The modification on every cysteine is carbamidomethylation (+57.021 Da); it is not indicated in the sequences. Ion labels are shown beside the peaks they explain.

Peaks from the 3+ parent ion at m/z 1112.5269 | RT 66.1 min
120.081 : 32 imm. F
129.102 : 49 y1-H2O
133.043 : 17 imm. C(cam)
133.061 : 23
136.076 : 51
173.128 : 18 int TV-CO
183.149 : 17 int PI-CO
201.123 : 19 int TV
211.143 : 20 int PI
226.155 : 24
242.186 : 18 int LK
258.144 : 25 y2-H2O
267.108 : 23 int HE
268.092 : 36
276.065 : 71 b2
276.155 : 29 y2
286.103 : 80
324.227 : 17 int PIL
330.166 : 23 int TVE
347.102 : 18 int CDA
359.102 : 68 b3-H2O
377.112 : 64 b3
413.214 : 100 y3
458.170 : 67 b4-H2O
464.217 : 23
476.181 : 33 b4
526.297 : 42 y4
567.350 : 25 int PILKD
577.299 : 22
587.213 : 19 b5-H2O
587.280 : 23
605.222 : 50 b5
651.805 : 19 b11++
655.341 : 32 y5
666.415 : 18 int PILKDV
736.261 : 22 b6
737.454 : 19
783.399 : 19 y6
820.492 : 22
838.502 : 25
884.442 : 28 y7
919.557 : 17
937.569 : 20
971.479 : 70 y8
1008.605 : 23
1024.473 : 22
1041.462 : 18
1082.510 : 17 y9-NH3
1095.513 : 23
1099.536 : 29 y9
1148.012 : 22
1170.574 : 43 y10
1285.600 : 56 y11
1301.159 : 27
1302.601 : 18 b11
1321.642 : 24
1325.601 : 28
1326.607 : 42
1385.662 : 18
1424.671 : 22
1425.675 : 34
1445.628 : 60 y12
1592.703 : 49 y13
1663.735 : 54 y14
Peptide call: DCTVEMPILKDVATVAFCDAQSTQEIHEK (confident)
Formula: C141H227N37O50S3; Theoretical neutral mass: 3334.5520 Da; Share of listed intensity explained: 67%; Source protein: C-terminal-binding protein 1 (CTBP1, Q13363); Protein positions: 37-65; Protein's organism: Homo sapiens; Precursor neutral mass: 3334.559 Da; Order taken from the database: D1-C2, P7-D11, V12-V15, E28-K29

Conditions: Organism: Homo sapiens. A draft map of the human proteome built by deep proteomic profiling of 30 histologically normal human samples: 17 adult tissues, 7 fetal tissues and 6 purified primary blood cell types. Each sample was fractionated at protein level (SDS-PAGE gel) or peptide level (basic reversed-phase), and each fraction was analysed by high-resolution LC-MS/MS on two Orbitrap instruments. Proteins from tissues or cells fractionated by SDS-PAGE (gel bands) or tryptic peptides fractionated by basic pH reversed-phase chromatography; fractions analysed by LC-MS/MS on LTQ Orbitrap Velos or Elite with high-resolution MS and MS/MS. Recorded for this sample: clinical group: histologically normal; time: fetal; material: heart; extract: basic reversed-phase peptide fractionation; method: basic reversed-phase fractionation, LTQ Orbitrap Elite; fraction: 14. Proteins were subjected to digestion with trypsin. Precursor fragmentation: HCD.